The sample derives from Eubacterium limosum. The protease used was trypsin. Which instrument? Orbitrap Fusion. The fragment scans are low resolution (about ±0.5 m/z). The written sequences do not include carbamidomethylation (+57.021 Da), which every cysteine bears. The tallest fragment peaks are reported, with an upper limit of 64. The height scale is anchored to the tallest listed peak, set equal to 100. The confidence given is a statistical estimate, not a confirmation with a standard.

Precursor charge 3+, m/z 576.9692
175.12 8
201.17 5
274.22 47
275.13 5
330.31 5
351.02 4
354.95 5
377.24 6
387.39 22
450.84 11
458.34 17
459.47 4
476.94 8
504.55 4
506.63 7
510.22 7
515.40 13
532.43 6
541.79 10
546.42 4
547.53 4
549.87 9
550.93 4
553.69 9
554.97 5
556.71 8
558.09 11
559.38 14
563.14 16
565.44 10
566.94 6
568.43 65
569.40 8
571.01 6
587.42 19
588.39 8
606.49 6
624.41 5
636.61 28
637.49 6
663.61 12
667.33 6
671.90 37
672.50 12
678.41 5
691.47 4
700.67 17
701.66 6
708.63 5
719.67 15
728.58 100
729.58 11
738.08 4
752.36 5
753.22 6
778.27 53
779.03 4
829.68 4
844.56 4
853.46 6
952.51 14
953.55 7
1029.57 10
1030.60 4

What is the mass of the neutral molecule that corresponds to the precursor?
Take the m/z, subtract 1.00728, multiply what remains by 3, and you get 1727.886 Da.

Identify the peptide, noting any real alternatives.
#1 HATNLSFEEIEALVR, probability 99%

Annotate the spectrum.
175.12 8 y1
201.17 5 ?
274.22 47 y2
275.13 5 ?
330.31 5 ?
351.02 4 ?
354.95 5 ?
377.24 6 ?
387.39 22 y3
450.84 11 b8^2
458.34 17 y4
459.47 4 y4 iso1
476.94 8 ?
504.55 4 ?
506.63 7 ?
510.22 7 ?
515.40 13 b9^2
532.43 6 ?
541.79 10 ?
546.42 4 ?
547.53 4 ?
549.87 9 ?
550.93 4 ?
553.69 9 y9^2
554.97 5 ?
556.71 8 ?
558.09 11 ?
559.38 14 ?
563.14 16 ?
565.44 10 ?
566.94 6 ?
568.43 65 ?
569.40 8 ?
571.01 6 ?
587.42 19 y5
588.39 8 y5 iso1
606.49 6 ?
624.41 5 b6
636.61 28 b11^2
637.49 6 ?
663.61 12 ?
667.33 6 ?
671.90 37 b12^2
672.50 12 ?
678.41 5 ?
691.47 4 ?
700.67 17 ?
701.66 6 ?
708.63 5 ?
719.67 15 b13-H2O^2
728.58 100 b13^2
729.58 11 ?
738.08 4 ?
752.36 5 ?
753.22 6 ?
778.27 53 b14^2
779.03 4 ?
829.68 4 y7
844.56 4 ?
853.46 6 ?
952.51 14 ?
953.55 7 ?
1029.57 10 b9
1030.60 4 b9 iso1

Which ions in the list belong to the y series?
y1, y2, y3, y4, y5, y7 and y9.